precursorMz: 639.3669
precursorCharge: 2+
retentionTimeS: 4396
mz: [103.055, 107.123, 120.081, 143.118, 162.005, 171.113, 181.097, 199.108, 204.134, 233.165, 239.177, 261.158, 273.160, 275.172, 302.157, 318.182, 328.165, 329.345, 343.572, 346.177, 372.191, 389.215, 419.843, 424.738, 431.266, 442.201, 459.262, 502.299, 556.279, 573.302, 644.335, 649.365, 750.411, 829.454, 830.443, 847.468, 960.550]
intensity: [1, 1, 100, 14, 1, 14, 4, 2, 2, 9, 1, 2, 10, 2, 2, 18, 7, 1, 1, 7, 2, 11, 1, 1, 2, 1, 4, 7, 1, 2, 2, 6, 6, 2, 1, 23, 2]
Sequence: GLFLPTFLNAGK (prob. 99%)
PTMs: none
Chemical formula: C62H96N14O15
Precursor error: +1.0 ppm
Share of listed intensity explained: 91%
Cleavages seen: 9 of 11
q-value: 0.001
Species: Arabidopsis thaliana
Cleavage: one end was not made by the enzyme
Residues the ladder does not order: G1-L2, G11-K12
Assigned peaks: 204.134 y2, 275.172 y3, 389.215 y4, 502.299 y5, 649.365 y6, 750.411 y7, 847.468 y8, 960.550 y9, 171.113 b2, 318.182 b3, 431.266 b4, 372.191 y4-NH3, 829.454 y8-H2O, 830.443 y8-NH3, 143.118 a2, 181.097 internal PT-H2O, 199.108 internal PT, 233.165 internal LF-CO, 261.158 internal LF, 328.165 internal PTF-H2O, 346.177 internal PTF, 459.262 internal FLPT, 573.302 internal PTFLN, 120.081 immonium F

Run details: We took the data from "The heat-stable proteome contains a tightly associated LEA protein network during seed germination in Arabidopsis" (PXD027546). Sample organism: Arabidopsis thaliana. Sample conditions: strain: Col-0; genotype: wild type; extract: heat-stable protein fraction. Digestion: trypsin. Precursors were fragmented using HCD; instrument: Q Exactive HF.